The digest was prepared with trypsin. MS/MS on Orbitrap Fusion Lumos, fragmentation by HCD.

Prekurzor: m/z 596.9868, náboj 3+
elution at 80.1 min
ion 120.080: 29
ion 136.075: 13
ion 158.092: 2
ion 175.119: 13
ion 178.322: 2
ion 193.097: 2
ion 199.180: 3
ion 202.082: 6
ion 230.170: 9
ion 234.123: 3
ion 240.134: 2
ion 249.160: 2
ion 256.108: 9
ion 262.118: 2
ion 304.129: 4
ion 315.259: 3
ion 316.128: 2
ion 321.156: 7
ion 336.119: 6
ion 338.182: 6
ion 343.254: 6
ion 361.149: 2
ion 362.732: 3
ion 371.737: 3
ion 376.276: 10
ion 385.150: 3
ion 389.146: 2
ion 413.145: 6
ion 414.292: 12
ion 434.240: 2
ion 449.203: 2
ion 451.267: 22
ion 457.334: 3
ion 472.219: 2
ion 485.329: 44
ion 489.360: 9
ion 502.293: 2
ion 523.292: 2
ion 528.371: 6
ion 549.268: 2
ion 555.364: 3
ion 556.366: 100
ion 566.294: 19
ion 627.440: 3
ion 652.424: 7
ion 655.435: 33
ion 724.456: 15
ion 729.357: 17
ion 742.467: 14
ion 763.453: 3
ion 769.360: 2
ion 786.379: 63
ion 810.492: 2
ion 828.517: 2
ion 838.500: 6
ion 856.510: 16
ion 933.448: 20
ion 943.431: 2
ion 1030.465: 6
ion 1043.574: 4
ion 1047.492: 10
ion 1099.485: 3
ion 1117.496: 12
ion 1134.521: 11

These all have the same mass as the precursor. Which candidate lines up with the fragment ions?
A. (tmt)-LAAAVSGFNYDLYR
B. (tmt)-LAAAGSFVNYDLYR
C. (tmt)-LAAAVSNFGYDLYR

C.

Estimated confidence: 0.99
Explained peaks:
120.08 Imm-F
136.08 Imm-Y
158.09 y1-17
175.12 y1
202.08 internal SN
230.17 tag ion
234.12 internal NF-28
262.12 internal NF
315.26 a1
321.16 y2-17
336.12 internal GYD
338.18 y2
343.25 b1
414.29 b2
434.24 y3-17
449.20 internal GYDL
451.27 y3
457.33 a3
485.33 b3
528.37 a4
549.27 y4-17
556.37 b4
566.29 y4
627.44 a5
655.44 b5
724.46 b6-18
729.36 y5
742.47 b6
769.36 y6-17
786.38 y6
828.52 a7
838.50 b7-18
856.51 b7
933.45 y7
1030.47 y8-17
1043.57 b9-17
1047.49 y8
1117.50 y9-17
1134.52 y9